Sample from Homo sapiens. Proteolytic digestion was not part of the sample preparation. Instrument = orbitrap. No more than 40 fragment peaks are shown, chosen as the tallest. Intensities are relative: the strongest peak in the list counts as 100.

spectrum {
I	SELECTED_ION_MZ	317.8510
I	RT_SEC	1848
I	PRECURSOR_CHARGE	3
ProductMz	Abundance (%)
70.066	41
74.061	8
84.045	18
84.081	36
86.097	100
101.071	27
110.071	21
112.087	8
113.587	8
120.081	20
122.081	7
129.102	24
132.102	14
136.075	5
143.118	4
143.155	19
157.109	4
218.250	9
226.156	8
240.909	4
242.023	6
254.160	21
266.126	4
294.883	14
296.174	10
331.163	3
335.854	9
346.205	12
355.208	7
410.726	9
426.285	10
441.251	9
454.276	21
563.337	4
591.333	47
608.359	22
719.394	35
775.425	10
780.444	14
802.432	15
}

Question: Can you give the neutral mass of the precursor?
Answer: Using (m/z − 1.00728) × 3, the mass is 950.531 Da.

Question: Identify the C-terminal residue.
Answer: Leucine or isoleucine, symbol L/I.

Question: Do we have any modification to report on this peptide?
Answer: No modification to report.

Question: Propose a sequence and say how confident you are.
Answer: RPTVHQTL (very strong, 99%)

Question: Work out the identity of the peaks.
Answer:
P immonium 70.066
T immonium 74.061
Q-NH3 immonium 84.045
L/I immonium 86.097
Q immonium 101.071
H immonium 110.071
R-NH3 immonium 112.087
y1 132.102
b2 254.160
int(HQ) 266.126
b5(2+) 296.174
b3 355.208
b7(2+) 410.726
a4 426.285
b4 454.276
a5 563.337
b5 591.333
b6 719.394
b7-H2O 802.432